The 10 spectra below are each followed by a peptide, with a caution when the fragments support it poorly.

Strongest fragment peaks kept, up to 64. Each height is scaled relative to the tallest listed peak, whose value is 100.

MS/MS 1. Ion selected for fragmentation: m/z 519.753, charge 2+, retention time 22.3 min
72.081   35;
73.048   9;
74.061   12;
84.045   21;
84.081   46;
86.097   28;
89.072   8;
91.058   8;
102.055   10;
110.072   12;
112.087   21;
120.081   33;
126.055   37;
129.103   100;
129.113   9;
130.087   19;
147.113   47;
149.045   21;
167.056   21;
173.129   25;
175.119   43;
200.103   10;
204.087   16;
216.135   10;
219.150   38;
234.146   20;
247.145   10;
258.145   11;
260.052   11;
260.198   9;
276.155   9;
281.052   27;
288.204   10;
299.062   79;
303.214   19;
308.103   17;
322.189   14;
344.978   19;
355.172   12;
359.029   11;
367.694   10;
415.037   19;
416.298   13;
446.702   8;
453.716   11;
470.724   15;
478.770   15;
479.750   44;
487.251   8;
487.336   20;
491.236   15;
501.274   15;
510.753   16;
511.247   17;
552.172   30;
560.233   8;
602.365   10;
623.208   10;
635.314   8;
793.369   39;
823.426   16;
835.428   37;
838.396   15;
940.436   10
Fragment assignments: y1+ (147.113), y2+ (303.214), y3+ (416.298), y4+ (487.336), y5+ (602.365), b2+ (308.103), b4+ (552.172), b5+ (623.208), b7++ (446.702), y1-H2O+ (129.103), y1-NH3+ (130.087), a1+ (129.113), prec-H2O++ (510.753), prec-NH3++ (511.247), immonium E-H2O (84.045), immonium K-NH3 (84.081), immonium L/I (86.097), immonium E (102.055), immonium R-NH3 (112.087)
Best match: RC(+47.98)EDALRK
Assignment confidence: probable
Molecular formula: C39H71N15O16S
Neutral mass: 1037.491 Da

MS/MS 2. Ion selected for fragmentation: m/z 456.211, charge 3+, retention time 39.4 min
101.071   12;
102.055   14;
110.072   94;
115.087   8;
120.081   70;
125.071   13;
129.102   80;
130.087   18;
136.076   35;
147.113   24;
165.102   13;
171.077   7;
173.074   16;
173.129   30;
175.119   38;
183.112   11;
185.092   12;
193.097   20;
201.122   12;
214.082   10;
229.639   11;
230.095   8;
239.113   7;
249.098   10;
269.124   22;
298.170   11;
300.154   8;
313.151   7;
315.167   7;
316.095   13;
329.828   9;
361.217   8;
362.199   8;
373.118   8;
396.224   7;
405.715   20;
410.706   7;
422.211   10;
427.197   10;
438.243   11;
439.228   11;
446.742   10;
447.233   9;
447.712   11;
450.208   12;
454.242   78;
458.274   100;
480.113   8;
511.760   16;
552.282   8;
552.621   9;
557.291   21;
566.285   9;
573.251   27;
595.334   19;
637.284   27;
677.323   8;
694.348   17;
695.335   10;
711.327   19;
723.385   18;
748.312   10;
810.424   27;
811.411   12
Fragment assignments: y1+ (175.119), y3+ (361.217), y4+ (458.274), y4++ (229.639), y5+ (595.334), y5++ (298.170), y7+ (723.385), y7++ (362.199), y8+ (810.424), y8++ (405.715), y9++ (454.242), y10++ (511.760), b3+ (214.082), prec-H2O+++ (450.208), int PSGA (313.151), int S(-18.01)MD (316.095), int GS(-18.01)MD (373.118), immonium H (110.072)
Best match: SGS(-18.01)MDPSGAHPSVR
Assignment confidence: unlikely
Other contenders: S(-18.01)GSMDPSGAHPSVR - unlikely; SGSMD(-18.01)PSGAHPSVR - unlikely
Too few site-determining ions to place the modification firmly.
Neutral mass: 1365.611 Da

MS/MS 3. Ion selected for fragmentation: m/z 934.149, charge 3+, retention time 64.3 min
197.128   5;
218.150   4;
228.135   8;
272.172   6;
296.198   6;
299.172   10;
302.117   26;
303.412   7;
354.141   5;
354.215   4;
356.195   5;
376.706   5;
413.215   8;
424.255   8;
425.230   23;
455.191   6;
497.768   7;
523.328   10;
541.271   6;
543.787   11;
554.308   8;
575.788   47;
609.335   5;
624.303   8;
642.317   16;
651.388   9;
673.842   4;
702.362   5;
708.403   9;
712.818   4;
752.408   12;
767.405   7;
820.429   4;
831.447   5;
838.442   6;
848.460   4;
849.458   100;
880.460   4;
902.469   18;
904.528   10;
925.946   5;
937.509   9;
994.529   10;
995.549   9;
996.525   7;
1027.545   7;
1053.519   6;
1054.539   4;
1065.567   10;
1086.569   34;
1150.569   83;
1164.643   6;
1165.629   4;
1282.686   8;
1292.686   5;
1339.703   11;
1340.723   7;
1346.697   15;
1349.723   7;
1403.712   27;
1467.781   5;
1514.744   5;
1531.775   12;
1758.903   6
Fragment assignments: nothing assigned
Best match: no confident match
Neutral mass: 2799.425 Da

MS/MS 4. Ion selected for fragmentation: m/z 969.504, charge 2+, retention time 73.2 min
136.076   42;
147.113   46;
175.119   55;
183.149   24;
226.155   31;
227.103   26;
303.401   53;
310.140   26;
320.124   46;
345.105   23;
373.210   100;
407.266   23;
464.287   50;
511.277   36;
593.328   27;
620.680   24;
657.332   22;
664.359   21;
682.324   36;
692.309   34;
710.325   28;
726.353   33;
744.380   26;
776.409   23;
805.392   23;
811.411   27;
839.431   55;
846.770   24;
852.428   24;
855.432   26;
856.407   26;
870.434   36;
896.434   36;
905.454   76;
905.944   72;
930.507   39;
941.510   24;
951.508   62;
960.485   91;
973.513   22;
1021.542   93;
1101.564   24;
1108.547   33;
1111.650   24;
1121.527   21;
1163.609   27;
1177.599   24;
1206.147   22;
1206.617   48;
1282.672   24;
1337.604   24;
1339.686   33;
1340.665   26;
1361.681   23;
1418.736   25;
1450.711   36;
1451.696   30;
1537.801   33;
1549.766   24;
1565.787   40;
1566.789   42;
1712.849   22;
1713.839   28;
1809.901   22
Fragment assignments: y1+ (147.113), y3+ (373.210), y10+ (1108.547), y12+ (1337.604), y13+ (1450.711), y14+ (1549.766), y15+ (1712.849), y16+ (1809.901), y16++ (905.454), b2+ (226.155), b14+ (1565.787), b16++ (896.434), prec-H2O++ (960.485), immonium Y (136.076), b14+ isotope (1566.789), y15+ isotope (1713.839)
Best match: KPYVLNDLEAEASLPEK with a sodium ion in place of a proton (+21.982 Da) (unlocalised)
Assignment confidence: probable
Neutral mass: 1936.993 Da

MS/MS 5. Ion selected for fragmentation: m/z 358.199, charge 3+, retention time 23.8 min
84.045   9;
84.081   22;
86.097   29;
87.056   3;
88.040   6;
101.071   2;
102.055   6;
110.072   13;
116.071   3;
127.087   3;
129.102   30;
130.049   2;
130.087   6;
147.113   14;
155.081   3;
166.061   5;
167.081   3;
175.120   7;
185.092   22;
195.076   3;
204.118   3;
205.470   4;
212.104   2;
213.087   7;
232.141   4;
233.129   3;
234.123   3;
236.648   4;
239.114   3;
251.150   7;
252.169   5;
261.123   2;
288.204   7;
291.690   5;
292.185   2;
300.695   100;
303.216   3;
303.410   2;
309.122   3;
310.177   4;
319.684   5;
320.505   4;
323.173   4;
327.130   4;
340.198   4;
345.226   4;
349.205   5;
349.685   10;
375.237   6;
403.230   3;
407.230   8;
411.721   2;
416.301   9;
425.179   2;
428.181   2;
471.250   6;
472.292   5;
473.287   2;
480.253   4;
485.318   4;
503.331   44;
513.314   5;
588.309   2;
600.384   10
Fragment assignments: nothing assigned
Best match: unassigned
Neutral mass: 1071.575 Da

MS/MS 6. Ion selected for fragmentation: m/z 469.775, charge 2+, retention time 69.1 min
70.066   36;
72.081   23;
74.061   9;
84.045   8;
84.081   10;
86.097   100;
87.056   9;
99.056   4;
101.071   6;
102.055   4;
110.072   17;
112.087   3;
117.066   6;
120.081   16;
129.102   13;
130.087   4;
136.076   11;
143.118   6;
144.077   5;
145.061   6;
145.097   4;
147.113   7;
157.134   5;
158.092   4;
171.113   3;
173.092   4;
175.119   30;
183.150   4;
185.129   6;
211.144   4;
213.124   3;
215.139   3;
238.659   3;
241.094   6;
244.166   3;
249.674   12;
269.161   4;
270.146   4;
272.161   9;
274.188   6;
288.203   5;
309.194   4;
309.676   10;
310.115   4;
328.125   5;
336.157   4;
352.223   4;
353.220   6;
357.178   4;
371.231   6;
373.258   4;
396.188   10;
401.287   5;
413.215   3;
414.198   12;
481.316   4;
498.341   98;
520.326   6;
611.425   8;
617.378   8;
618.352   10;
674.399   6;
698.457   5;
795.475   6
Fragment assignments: y1+ (175.119), y2+ (288.203), y3+ (401.287), y4+ (498.341), y4++ (249.674), y5+ (611.425), y6+ (698.457), b3+ (241.094), b4+ (328.125), y1-NH3+ (158.092), y4-NH3+ (481.316), y7-NH3+ (795.475), b4-H2O+ (310.115), a2+ (99.056), int LP-CO (183.150), int LP (211.144), immonium P (70.066), immonium L/I (86.097), immonium N (87.056), immonium R-NH3 (112.087)
Best match: GS(-18.01)NSLPLLR
Assignment confidence: probable
Molecular formula: C41H71N13O12
Neutral mass: 937.535 Da

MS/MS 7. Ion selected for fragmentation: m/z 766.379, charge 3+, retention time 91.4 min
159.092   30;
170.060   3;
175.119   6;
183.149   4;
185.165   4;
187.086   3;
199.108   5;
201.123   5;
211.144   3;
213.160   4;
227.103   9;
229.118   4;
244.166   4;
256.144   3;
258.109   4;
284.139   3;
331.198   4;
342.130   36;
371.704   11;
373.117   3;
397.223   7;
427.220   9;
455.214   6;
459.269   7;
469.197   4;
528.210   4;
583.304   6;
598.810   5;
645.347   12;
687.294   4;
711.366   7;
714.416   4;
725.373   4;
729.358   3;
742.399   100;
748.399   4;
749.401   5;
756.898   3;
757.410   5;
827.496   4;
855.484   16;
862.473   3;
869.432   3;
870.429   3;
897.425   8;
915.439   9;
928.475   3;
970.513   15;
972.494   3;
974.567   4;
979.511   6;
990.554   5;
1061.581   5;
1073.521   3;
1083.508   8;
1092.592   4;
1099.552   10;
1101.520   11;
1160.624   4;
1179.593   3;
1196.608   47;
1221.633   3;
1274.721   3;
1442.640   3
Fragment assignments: y1+ (175.119), y4+ (459.269), y5+ (645.347), y6+ (742.399), y6++ (371.704), y7+ (855.484), y8+ (970.513), y9+ (1099.552), y10+ (1196.608), y10++ (598.810), b6+ (729.358), b7+ (915.439), b8+ (1101.520), b11+ (1442.640), y6-NH3+ (725.373), b3-H2O+ (373.117), b7-H2O+ (897.425), b8-H2O+ (1083.508), a8+ (1073.521), int PI-CO (183.149), int PE-CO (199.108), int DI-CO (201.123), int PI (211.144), int PE (227.103), int DI (229.118), int WP-CO (256.144), int WP (284.139), int PED (342.130), int PIW (397.223), int PEDI (455.214), int WPED (528.210), int PIWW (583.304), immonium W (159.092)
Best match: E(+14.02)SC(+57.02)KPIWWPEDIPWANVR
Assignment confidence: likely
Other contenders: ESC(+57.02)K(+14.02)PIWWPEDIPWANVR - unlikely
Too few site-determining ions to place the modification firmly.
Neutral mass: 2296.115 Da

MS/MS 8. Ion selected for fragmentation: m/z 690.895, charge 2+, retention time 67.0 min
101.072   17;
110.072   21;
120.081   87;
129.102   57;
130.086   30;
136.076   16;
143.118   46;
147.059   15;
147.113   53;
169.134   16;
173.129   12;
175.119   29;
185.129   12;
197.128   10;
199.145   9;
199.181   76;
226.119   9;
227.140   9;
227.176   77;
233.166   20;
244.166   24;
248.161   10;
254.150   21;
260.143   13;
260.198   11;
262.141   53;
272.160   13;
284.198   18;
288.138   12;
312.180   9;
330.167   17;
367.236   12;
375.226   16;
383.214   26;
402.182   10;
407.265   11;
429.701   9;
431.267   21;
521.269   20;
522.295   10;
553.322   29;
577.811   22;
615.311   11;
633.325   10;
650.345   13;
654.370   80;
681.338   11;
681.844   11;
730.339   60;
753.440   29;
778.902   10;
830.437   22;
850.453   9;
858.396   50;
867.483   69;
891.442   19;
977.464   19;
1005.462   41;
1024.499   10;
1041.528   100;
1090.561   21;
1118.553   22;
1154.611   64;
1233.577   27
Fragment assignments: y1+ (175.119), y2+ (312.180), y3+ (383.214), y5+ (553.322), y6+ (654.370), y7+ (753.440), y8+ (867.483), y9+ (1041.528), y9++ (521.269), y10+ (1154.611), y10++ (577.811), b2+ (227.176), y8-NH3+ (850.453), y9-NH3+ (1024.499), a2+ (199.181), int TGI-H2O (254.150), int TGI (272.160), int IC(+71.04)N (402.182), immonium H (110.072)
Best match: LIIC(+71.04)NVTGIAHR
Assignment confidence: likely
Neutral mass: 1379.775 Da

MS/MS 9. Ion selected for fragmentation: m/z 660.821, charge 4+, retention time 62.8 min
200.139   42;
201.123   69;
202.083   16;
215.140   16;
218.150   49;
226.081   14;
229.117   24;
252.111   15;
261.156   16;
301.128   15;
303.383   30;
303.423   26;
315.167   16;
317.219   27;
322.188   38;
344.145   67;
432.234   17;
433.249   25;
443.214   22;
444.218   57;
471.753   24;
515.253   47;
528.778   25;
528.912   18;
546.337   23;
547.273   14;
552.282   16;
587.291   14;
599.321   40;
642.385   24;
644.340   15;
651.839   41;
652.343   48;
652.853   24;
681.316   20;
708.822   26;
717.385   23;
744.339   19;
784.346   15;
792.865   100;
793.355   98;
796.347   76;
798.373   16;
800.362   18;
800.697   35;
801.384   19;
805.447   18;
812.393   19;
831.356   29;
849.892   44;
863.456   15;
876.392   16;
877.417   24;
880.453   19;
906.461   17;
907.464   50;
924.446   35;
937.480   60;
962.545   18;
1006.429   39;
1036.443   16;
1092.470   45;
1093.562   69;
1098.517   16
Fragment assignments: y2+ (322.188), y4+ (552.282), y5+ (681.316), y6+ (796.347), y7+ (924.446), y11++ (708.822), y12++ (744.339), y13++ (792.865), y13+++ (528.912), y14++ (849.892), y20+++ (800.362), b6+ (642.385), b7+ (805.447), b8++ (471.753), b9++ (528.778), y13-NH3++ (784.346), y20+++ isotope (800.697)
Best match: KLTALDYHNPAGFNC(+71.04)KDETEFR
Assignment confidence: likely
Neutral mass: 2639.255 Da

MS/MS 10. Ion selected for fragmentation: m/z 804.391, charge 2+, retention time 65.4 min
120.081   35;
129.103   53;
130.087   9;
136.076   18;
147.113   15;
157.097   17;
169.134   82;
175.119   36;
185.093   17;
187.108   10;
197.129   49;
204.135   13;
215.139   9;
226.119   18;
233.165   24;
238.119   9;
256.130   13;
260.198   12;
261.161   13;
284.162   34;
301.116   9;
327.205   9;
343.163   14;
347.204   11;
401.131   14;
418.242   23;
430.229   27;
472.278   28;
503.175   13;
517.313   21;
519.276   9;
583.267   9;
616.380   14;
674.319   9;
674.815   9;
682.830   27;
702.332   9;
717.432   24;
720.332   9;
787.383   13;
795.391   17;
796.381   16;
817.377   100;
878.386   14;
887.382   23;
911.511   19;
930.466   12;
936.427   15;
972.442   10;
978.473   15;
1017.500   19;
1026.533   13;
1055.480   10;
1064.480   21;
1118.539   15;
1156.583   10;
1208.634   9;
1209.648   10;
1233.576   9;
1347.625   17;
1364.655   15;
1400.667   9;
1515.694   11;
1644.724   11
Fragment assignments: y1+ (175.119), y4+ (583.267), y5+ (720.332), y6+ (817.377), y7+ (930.466), y8+ (1017.500), y9+ (1118.539), y10+ (1233.576), y11+ (1347.625), y11++ (674.319), b2+ (261.161), a2+ (233.165), a3+ (347.204), prec-H2O++ (795.391), int LND (343.163), immonium F (120.081), y11++ isotope (674.815)
Best match: FLNDTSLPHSC(+71.04)FR
Assignment confidence: likely
Neutral mass: 1606.767 Da

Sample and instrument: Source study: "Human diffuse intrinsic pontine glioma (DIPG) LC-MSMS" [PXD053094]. The sample material stems from Homo sapiens. The sample: material: anti-Flag immunoprecipitate from whole-cell lysate; extract: Flag affinity pull-down, SDS-PAGE gel bands. The protease here was trypsin. Acquired on Q Exactive HF with HCD.